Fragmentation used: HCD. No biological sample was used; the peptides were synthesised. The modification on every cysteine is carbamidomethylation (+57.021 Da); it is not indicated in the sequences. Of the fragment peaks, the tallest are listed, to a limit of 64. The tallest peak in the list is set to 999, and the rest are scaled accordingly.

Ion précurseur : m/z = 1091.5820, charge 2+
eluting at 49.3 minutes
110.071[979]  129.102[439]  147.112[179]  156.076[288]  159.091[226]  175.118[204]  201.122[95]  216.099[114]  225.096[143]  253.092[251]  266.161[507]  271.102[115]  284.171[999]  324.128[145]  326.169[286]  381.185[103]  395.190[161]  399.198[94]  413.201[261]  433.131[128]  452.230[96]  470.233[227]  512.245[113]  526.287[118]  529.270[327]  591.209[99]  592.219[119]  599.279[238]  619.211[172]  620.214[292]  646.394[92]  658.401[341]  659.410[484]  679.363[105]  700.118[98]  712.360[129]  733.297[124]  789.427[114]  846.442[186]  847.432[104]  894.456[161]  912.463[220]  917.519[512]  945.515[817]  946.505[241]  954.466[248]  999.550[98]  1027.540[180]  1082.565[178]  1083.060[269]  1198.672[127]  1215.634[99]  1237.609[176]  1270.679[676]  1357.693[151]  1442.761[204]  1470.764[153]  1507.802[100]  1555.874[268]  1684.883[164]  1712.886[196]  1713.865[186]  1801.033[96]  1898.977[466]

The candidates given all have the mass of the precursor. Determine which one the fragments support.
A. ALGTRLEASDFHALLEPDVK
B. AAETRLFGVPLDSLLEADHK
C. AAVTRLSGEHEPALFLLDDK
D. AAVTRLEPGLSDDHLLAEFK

Selected: B, AAETRLFGVPLDSLLEADHK.

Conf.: 0.99
Fragment assignments: {"110.071": "immonium H", "129.102": "y1-H2O", "147.112": "y1", "201.122": "internal SL", "225.096": "internal DH-CO", "253.092": "internal DH", "266.161": "y2-H2O", "284.171": "y2", "324.128": "internal ADH", "326.169": "internal PLD", "381.185": "y3-H2O", "399.198": "y3", "413.201": "internal PLDS", "452.230": "y4-H2O", "470.233": "y4", "512.245": "b5-NH3", "526.287": "internal PLDSL", "529.270": "b5", "599.279": "y5", "679.363": "b13^2", "712.360": "y6", "789.427": "b7", "846.442": "b8", "894.456": "y8-H2O", "912.463": "y8", "917.519": "a9", "945.515": "b9", "1082.565": "precursor-H2O^2", "1083.060": "precursor-NH3^2", "1270.679": "b12", "1357.693": "b13", "1898.977": "b18"}